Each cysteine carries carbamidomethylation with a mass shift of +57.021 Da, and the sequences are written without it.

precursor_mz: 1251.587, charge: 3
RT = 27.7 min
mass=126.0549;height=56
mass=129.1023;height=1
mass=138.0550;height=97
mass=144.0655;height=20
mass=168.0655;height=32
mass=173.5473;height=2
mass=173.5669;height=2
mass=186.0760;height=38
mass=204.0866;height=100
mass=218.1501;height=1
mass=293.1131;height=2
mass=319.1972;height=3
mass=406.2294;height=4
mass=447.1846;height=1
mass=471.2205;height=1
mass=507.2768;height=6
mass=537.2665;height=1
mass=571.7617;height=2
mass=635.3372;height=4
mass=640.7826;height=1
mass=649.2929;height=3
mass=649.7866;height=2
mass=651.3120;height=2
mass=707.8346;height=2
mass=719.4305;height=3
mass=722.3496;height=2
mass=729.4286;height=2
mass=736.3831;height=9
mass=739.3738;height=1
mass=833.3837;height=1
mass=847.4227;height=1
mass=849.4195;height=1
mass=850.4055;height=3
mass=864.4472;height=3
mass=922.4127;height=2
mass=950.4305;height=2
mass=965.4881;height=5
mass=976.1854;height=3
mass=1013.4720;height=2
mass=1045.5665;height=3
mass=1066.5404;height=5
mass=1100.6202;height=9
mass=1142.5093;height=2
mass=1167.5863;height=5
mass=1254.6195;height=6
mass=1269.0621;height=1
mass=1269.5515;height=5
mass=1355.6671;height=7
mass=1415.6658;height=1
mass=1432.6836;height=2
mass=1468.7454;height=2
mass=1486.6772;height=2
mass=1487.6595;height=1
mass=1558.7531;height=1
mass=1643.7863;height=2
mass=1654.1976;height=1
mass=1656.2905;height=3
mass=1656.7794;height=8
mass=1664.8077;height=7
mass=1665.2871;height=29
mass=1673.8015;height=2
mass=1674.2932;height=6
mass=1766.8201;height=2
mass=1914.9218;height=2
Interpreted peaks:
218.1501 → y2
319.1972 → y3
406.2294 → y4
507.2768 → y5
635.3372 → y6
736.3831 → y7
864.4472 → y8
965.4881 → y9
1066.5404 → y10
1167.5863 → y11
1254.6195 → y12
1355.6671 → y13
1468.7454 → y14
1914.9218 → y19
739.3738 → b7
1432.6836 → b13
129.1023 → y1-H2O
847.4227 → y8-NH3
537.2665 → b5-NH3
651.3120 → b6-NH3
722.3496 → b7-NH3
849.4195 → b8-H2O
850.4055 → b8-NH3
1013.4720 → b9-NH3
1142.5093 → b10-NH3
571.7617 → b10-NH3^2
707.8346 → b13-H2O^2
1486.6772 → b14-NH3
138.0550 → HexNAc fragment
144.0655 → HexNAc fragment
168.0655 → HexNAc-2H2O
186.0760 → HexNAc-H2O
204.0866 → HexNAc
1673.8015 → Y0^2
293.1131 → internal YE
1674.2932 → Y0^2 isotope
Putative peptide: QPAKENAQYESSVASSNSLTSTTTQTQTSTAK and O-linked sugar of composition HexNAc2 (+406.159 Da), position not fixed by the fragments (strong, 90%)

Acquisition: The digestion used trypsin. Spectrometer: Orbitrap Fusion.